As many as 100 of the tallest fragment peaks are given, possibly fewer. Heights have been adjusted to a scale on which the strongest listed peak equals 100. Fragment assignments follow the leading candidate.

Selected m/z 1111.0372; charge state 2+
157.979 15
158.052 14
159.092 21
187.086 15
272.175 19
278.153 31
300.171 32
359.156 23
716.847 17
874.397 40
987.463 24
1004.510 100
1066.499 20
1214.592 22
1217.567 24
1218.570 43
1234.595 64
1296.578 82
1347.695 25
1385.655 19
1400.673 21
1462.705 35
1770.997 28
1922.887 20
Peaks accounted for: 159.092 = imm(W), 272.175 = a2, 278.153 = y2, 300.171 = b2, 359.156 = internal-DKD, 874.397 = b7, 1004.510 = y10, 1217.567 = b10, 1234.595 = y12, 1347.695 = y13, 1385.655 = b12, 1462.705 = y14
Matches: {"IWSEDKDITEPASLSEAAMK": 0.90}
Modified residues: none
Formula: C96H153N23O35S
Calculated monoisotopic mass: 2220.0620 Da
Intensity explained: 57%
Cleavages seen: 7 of 19
Source protein: Glutathione S-transferase kappa (LOC127366841, A0A8C4DIA0)
Location: 127-146
Observed mass: 2220.060 Da

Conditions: Organism of origin: Dicentrarchus labrax. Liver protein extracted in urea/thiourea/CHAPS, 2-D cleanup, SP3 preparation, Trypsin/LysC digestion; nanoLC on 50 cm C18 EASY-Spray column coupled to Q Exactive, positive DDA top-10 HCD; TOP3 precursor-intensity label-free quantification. Experimental condition: material: liver; time: 85 days of feeding. Digested with trypsin. Instrument used: Q Exactive.